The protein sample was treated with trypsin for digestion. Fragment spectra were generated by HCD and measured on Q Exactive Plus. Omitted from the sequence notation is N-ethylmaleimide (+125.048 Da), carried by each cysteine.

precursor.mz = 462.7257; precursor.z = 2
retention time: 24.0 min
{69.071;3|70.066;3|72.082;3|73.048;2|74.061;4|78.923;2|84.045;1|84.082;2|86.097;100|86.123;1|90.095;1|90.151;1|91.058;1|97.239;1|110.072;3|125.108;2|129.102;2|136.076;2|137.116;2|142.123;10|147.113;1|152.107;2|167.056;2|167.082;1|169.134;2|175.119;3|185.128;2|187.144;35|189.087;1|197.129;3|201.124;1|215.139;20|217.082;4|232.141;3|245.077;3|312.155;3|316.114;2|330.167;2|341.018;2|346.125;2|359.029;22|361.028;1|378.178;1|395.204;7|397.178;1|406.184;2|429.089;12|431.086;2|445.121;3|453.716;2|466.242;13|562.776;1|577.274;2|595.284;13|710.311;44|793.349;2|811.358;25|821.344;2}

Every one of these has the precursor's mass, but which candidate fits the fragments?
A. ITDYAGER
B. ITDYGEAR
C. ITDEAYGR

ITDEAYGR, choice C. Matched b and y fragment ions: 7 for A, 7 for B and 10 for C.

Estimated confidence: 99%
Fragment assignments:
- 74.06: Imm-T
- 84.05: Imm-E-H2O
- 86.10: Imm-L/I
- 136.08: Imm-Y
- 175.12: y1
- 187.14: a2
- 189.09: int. TD-CO
- 197.13: b2-H2O
- 215.14: b2
- 217.08: int. TD
- 232.14: y2
- 245.08: int. DE
- 312.16: b3-H2O
- 316.11: int. DEA
- 330.17: b3
- 346.13: int. TDE
- 378.18: y3-NH3
- 395.20: y3
- 397.18: y7-H2O^2
- 406.18: y7^2
- 453.72: precursor-H2O^2
- 466.24: y4
- 577.27: y5-H2O
- 595.28: y5
- 710.31: y6
- 793.35: y7-H2O
- 811.36: y7